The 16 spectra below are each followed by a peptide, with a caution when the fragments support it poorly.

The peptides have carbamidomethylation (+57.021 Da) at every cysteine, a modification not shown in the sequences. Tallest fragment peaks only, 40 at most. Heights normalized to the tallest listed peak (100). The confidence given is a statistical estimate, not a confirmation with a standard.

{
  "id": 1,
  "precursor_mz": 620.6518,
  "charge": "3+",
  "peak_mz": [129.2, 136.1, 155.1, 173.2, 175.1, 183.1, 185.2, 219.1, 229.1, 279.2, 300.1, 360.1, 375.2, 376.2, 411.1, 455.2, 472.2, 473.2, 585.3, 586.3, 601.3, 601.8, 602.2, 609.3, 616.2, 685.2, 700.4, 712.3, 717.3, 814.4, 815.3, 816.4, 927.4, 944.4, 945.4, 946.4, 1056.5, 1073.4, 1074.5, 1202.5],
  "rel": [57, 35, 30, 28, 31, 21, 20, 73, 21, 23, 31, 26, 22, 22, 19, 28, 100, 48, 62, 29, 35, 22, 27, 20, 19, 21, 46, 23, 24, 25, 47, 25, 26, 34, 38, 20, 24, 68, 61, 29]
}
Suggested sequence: M[Oxidation]VLDALKEEDDLPISR (99%)
Calculated mass: 1858.9346 Da | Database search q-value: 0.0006 | Protein match: Uncharacterized protein (Tery_3933, Q10XR0) | Location: 388-403
Peak assignments: 175.1 is y1 | 219.1 is a2 | 360.1 is b3 | 375.2 is y3 | 455.2 is y4-NH3 | 472.2 is y4 | 585.3 is y5 | 586.3 is y5 isotope | 601.3 is y10++ | 700.4 is y6 | 815.3 is y7 | 816.4 is y7 isotope | 944.4 is y8 | 1073.4 is y9

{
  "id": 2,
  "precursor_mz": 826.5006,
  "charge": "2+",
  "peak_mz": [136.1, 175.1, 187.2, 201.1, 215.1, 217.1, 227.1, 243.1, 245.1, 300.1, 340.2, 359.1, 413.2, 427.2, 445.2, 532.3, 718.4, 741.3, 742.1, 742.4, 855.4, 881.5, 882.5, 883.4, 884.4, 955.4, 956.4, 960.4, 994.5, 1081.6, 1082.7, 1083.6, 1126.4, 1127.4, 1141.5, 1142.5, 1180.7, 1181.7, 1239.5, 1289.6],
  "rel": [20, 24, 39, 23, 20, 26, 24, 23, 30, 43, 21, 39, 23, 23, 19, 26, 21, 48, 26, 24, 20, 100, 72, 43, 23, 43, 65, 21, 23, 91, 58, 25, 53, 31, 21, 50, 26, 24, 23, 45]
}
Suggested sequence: IMNLVSLPIGINVLR (99%)
Calculated mass: 1650.9855 Da | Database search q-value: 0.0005 | Protein match: Photosystem I assembly BtpA (Tery_4795, Q10VH8) | Location: 84-98
Peak assignments: 175.1 is y1 | 217.1 is a2 | 227.1 is b2-H2O | 245.1 is b2 | 359.1 is b3 | 532.3 is y10-H2O++ | 881.5 is y8 | 882.5 is y8 isotope | 994.5 is y9 | 1081.6 is y10 | 1082.7 is y10 isotope | 1180.7 is y11

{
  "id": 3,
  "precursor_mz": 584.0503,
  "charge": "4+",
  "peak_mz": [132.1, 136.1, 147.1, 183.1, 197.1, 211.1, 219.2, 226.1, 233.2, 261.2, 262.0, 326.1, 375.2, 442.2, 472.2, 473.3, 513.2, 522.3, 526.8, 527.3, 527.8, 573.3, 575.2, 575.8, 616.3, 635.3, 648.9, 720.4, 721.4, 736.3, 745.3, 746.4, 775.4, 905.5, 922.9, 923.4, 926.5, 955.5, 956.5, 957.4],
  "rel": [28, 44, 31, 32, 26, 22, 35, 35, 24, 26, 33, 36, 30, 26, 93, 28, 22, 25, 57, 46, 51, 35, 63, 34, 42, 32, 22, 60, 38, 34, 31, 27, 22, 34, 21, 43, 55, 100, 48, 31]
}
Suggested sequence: NQFVSDSHSALKDAIFTPLDK (90%)
Calculated mass: 2332.1699 Da | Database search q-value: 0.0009 | Protein match: S-methyl-5'-thioadenosine phosphorylase (mtnP, Q10YC7) | Location: 253-273
Peak assignments: 147.1 is y1 | 226.1 is b2-NH3 | 262.0 is y2 | 375.2 is y3 | 472.2 is y4 | 473.3 is y4 isotope | 573.3 is y5 | 648.9 is b12-H2O++ or y18+++ | 720.4 is y6 | 923.4 is y17++

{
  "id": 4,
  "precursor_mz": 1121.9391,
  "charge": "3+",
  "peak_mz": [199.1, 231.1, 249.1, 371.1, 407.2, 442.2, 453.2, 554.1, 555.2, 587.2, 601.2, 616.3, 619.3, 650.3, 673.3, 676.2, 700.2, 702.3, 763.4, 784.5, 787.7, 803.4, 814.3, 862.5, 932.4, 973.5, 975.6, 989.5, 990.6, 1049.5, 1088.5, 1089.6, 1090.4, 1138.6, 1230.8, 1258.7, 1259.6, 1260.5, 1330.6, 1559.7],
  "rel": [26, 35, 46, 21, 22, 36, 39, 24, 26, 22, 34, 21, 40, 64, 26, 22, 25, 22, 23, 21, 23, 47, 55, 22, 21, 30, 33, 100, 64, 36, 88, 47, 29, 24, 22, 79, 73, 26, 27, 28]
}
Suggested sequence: EFPTENILLVGHGVSVIGTAAGLVGEIAETELK (90%)
Calculated mass: 3362.7973 Da | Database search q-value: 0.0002 | Protein match: Phosphoglycerate mutase (Tery_2127, Q113G3) | Location: 146-178
Peak assignments: 249.1 is a2 | 587.2 is b5-NH3 | 601.2 is y11++ or y5-H2O | 619.3 is y5 | 673.3 is y6-NH3 | 676.2 is b12++ | 700.2 is b6-H2O | 803.4 is y7 | 814.3 is b7-NH3 | 932.4 is y8 | 973.5 is b19-H2O++ | 989.5 is y9 | 990.6 is y9 isotope | 1088.5 is y10 | 1089.6 is y10 isotope | 1138.6 is b23++ or b10-H2O | 1258.7 is y12 | 1259.6 is y12 isotope

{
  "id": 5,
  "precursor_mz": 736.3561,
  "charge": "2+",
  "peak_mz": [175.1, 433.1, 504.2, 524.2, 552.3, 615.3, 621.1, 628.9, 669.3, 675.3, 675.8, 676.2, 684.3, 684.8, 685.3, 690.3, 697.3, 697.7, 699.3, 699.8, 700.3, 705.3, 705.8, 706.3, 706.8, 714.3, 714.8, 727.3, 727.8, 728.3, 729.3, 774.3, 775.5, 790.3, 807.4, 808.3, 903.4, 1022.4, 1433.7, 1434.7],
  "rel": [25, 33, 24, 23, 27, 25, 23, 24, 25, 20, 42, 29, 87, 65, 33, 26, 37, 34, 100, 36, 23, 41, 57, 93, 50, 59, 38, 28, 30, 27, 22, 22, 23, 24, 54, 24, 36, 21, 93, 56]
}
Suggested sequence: EDIGHLPGYDVEK (60%)
Peak assignments: 524.2 is a5 | 552.3 is b5 | 727.3 is precursor-H2O++ | 790.3 is y7-NH3 | 807.4 is y7 | 808.3 is y7 isotope

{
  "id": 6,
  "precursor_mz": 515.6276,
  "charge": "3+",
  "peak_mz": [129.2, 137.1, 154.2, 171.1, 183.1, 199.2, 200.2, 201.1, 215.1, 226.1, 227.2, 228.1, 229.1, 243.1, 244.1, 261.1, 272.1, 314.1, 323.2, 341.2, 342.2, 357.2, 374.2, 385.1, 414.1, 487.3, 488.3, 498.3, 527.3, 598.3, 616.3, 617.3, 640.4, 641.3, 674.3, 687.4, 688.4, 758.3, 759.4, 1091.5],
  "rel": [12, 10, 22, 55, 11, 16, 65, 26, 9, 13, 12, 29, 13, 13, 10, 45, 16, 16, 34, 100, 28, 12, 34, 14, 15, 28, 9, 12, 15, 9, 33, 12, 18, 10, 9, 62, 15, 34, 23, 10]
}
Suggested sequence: NLLIDAFAAEILNK (99%)
Calculated mass: 1543.8610 Da | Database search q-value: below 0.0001 | Protein match: FeS assembly protein SufD (Tery_4357, Q10WM5) | Location: 422-435
Peak assignments: 129.2 is y1-H2O | 171.1 is b3++ | 200.2 is a2 | 228.1 is b2 | 243.1 is y2-H2O | 261.1 is y2 | 323.2 is b3-H2O | 341.2 is b3 | 357.2 is y3-NH3 | 374.2 is y3 | 487.3 is y4 | 488.3 is y4 isotope | 598.3 is y5-H2O | 616.3 is y5 | 617.3 is y5 isotope | 640.4 is b6 | 641.3 is b6 isotope | 687.4 is y6 | 688.4 is y6 isotope | 758.3 is y7 | 1091.5 is y10

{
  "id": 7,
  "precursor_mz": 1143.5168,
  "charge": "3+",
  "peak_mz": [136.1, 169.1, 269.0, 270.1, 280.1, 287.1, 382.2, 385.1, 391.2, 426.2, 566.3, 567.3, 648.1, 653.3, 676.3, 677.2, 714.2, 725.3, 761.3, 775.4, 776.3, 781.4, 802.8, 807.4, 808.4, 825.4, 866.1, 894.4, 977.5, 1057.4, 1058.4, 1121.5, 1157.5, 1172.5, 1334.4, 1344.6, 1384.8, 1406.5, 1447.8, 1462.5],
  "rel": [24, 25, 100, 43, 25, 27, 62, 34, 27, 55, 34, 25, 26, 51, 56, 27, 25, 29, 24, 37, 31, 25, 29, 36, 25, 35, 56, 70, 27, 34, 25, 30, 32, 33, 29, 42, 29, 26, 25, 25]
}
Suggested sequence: NATLPVTQPGDCFVVMATGAYNYSM[Oxidation]ASNYNR (60%)
Peak assignments: 136.1 is imm. Y | 169.1 is b2-NH3 | 269.0 is b3-H2O | 287.1 is b3 | 382.2 is b4-H2O | 566.3 is y4 | 653.3 is y5 | 807.4 is b8-H2O | 825.4 is b8 | 866.1 is b16++ | 1121.5 is y9

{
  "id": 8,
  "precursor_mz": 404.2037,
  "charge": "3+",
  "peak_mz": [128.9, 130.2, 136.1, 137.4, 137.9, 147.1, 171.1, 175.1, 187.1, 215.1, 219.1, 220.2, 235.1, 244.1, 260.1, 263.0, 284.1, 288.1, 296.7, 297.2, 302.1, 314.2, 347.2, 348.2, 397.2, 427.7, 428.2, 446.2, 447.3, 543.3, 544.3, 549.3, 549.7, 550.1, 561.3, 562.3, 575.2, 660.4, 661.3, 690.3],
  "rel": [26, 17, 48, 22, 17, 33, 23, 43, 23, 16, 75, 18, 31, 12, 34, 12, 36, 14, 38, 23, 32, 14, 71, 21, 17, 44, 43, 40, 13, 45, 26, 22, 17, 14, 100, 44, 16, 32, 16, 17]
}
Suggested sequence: RLGADFDNFR (50%)
Peak assignments: 175.1 is y1 | 660.4 is b6 | 661.3 is b6 isotope

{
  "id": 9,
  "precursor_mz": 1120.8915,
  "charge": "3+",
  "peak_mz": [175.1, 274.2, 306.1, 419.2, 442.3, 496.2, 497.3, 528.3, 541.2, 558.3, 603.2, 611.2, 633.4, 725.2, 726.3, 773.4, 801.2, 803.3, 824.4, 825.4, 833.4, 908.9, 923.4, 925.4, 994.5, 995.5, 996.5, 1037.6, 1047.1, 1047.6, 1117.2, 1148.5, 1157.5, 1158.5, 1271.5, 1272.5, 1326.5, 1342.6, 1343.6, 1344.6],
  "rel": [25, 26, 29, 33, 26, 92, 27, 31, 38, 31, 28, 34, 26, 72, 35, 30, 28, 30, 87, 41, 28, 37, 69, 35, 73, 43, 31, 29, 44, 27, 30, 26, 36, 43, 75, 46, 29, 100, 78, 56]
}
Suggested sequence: QLSNDKPLTFLCSSLSNIANYAVVNDSAYR (90%)
Calculated mass: 3359.6456 Da | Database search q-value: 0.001 | Protein match: Translation factor SUA5 (Tery_0651, Q118I4) | Location: 58-87
Peak assignments: 175.1 is y1 | 306.1 is y5++ | 496.2 is y4 | 497.3 is y4 isotope | 541.2 is b5-NH3 | 558.3 is b5 | 611.2 is y5 | 725.2 is y6 | 726.3 is y6 isotope | 824.4 is y7 | 825.4 is y7 isotope | 923.4 is y8 | 994.5 is y9 | 995.5 is y9 isotope | 1157.5 is y10 | 1271.5 is y11 | 1272.5 is y11 isotope | 1342.6 is y12 | 1343.6 is y12 isotope

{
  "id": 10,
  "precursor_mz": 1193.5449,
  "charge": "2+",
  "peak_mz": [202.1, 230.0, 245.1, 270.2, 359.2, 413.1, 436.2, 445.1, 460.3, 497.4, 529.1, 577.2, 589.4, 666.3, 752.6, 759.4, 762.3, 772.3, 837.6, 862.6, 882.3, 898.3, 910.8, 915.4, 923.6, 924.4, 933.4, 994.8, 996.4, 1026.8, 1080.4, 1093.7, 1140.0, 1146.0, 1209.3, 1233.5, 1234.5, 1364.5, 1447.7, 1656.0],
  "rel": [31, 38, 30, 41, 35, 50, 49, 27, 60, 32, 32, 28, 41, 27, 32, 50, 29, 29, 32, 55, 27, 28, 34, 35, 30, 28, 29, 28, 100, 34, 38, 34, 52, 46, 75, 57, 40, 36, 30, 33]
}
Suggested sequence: VVAATGDGGFM[Oxidation]MNCQELETALR (75%); VVAATGDGGFMM[Oxidation]NCQELETALR (15%)
Protein match: Acetolactate synthase, large subunit (Tery_1928, Q113Z1) | Location: 426-447
Peak assignments for the leading candidate: 270.2 is b3 | 359.2 is y3 | 460.3 is y4 | 589.4 is y5 | 1233.5 is y10 | 1234.5 is y10 isotope | 1364.5 is y11

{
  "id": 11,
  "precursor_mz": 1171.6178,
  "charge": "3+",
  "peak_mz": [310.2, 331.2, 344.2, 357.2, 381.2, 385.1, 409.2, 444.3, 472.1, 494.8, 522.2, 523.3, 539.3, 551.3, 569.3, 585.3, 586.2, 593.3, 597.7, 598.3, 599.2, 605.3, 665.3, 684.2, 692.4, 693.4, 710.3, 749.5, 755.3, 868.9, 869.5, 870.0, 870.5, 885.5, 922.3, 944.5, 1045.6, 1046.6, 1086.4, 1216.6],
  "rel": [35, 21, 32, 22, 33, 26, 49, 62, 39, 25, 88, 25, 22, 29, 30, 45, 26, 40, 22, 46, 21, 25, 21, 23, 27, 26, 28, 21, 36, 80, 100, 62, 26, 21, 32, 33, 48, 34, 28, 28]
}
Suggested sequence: DDIQIVATTLSM[Oxidation]DEEVPPDVLAVTGSSVAVLLAK (90%)
Calculated mass: 3511.8219 Da | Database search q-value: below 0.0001 | Protein match: Polyribonucleotide nucleotidyltransferase (pnp, Q115K2) | Location: 107-140
Peak assignments: 331.2 is y3 | 344.2 is b3 | 357.2 is y7++ | 444.3 is y4 | 472.1 is b4 | 585.3 is b5 | 684.2 is b6 | 710.3 is b13++ | 755.3 is b7 | 869.5 is y18++ | 944.5 is y10 | 1045.6 is y11 | 1046.6 is y11 isotope

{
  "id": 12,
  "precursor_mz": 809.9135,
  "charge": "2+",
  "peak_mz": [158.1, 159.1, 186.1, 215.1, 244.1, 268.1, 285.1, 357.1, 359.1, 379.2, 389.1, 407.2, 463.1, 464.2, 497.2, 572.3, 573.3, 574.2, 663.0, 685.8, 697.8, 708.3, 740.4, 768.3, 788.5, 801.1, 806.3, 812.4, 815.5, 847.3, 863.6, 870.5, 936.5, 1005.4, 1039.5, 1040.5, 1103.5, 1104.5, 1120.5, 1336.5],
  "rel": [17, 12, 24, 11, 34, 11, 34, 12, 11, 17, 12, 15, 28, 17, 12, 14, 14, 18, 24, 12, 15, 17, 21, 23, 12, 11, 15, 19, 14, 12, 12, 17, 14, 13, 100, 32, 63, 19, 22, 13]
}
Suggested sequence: NAVSQWQTLQSQTK (60%)
Peak assignments: 158.1 is a2 | 186.1 is b2 | 268.1 is b3-NH3 | 285.1 is b3 | 359.1 is y3-NH3 | 463.1 is y4 | 573.3 is y5-H2O | 574.2 is y5-NH3 | 788.5 is y7-NH3 | 801.1 is precursor-H2O++

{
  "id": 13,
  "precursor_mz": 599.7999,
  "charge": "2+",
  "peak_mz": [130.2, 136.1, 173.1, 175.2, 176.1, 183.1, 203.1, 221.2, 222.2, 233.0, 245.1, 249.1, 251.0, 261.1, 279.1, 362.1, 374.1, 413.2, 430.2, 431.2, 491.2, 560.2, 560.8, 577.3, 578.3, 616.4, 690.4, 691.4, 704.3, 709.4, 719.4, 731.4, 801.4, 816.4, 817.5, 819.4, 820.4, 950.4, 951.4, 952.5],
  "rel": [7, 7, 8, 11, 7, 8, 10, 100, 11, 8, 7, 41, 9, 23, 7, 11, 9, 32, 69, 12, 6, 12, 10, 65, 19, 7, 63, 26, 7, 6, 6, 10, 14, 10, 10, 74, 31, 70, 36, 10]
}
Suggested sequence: TFMELFPASR (99%)
Calculated mass: 1197.5852 Da | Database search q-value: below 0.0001 | Protein match: Rho termination factor-like (Tery_0018, Q11AD2) | Location: 224-233
Peak assignments: 175.2 is y1 | 221.2 is a2 | 245.1 is y2-NH3 | 249.1 is b2 | 362.1 is b3-H2O | 413.2 is y4-NH3 | 430.2 is y4 | 431.2 is y4 isotope | 491.2 is b4-H2O | 560.2 is y5-NH3 | 577.3 is y5 | 578.3 is y5 isotope | 690.4 is y6 | 691.4 is y6 isotope | 801.4 is y7-H2O | 819.4 is y7 | 820.4 is y7 isotope | 950.4 is y8 | 951.4 is y8 isotope

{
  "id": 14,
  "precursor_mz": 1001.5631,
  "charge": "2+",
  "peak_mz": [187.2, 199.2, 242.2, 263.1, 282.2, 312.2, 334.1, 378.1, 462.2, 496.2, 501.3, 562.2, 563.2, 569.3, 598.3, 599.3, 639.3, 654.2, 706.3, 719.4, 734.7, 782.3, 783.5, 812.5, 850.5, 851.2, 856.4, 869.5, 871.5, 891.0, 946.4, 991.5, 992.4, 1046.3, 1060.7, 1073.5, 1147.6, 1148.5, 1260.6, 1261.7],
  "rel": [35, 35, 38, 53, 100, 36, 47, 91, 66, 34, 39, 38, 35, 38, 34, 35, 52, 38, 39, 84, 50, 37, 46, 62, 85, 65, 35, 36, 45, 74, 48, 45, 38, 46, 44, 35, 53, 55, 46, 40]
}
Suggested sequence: VSLLNSQLSNNLSGITTIK (90%)
Calculated mass: 2001.1106 Da | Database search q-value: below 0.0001 | Protein match: ABC transporter related (Tery_0828, Q117T2) | Location: 210-228
Peak assignments: 187.2 is b2 | 242.2 is y2-H2O | 462.2 is y4 | 719.4 is y7 | 946.4 is y9 | 1060.7 is y10 | 1147.6 is y11 | 1260.6 is y12 | 1261.7 is y12 isotope

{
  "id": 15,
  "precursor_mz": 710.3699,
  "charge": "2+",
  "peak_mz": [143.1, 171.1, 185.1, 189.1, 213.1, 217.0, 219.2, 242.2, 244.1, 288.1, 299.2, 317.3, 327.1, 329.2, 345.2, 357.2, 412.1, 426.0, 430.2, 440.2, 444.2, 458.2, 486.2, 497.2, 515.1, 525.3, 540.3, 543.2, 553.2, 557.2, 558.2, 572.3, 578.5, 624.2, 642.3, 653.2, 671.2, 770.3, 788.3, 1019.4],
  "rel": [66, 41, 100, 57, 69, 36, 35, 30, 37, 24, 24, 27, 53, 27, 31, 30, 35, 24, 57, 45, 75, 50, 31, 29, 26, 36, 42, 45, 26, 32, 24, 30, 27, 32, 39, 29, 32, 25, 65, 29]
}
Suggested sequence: LVSSSSVGAVTDAGLG (90%)
Calculated mass: 1418.7253 Da | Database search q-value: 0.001 | Protein match: Dihydroxy-acid dehydratase (ilvD, Q11AD1) | Location: 546-561
Peak assignments: 171.1 is y2-H2O | 185.1 is a2 | 189.1 is y2 | 213.1 is b2 | 299.2 is y4-H2O | 317.3 is y4 | 515.1 is y6-H2O | 543.2 is b6-H2O | 642.3 is b7-H2O | 770.3 is b9-H2O | 788.3 is b9

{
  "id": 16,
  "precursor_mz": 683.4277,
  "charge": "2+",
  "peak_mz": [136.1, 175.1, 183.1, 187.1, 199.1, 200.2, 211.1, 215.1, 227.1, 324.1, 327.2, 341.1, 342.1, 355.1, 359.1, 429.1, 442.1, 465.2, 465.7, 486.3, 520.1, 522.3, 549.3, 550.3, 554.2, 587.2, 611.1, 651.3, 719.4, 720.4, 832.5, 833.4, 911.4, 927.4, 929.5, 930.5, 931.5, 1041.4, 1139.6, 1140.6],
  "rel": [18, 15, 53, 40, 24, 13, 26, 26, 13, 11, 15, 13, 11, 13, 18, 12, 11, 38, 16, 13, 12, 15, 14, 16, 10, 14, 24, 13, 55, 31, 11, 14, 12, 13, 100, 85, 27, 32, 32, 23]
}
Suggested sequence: LLPLPIGLTSVSR (99%)
Calculated mass: 1364.8391 Da | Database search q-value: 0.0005 | Protein match: Nucleoside phosphorylase domain-containing protein (Tery_1662, Q114Z1) | Location: 49-61
Peak assignments: 175.1 is y1 | 199.1 is a2 | 227.1 is b2 | 324.1 is b3 | 465.2 is y9++ | 522.3 is y10++ | 549.3 is y5 | 719.4 is y7 | 720.4 is y7 isotope | 832.5 is y8 | 911.4 is y9-H2O | 929.5 is y9 | 1139.6 is y11 | 1140.6 is y11 isotope

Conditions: In terms of species, the sample is from Trichodesmium erythraeum IMS101. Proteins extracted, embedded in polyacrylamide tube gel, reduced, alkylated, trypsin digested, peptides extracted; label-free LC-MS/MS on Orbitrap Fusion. Sample conditions: strain: IMS101. The digesting enzyme was trypsin. The measurements were made on Orbitrap Fusion. The fragment scans are low resolution (about ±0.5 m/z).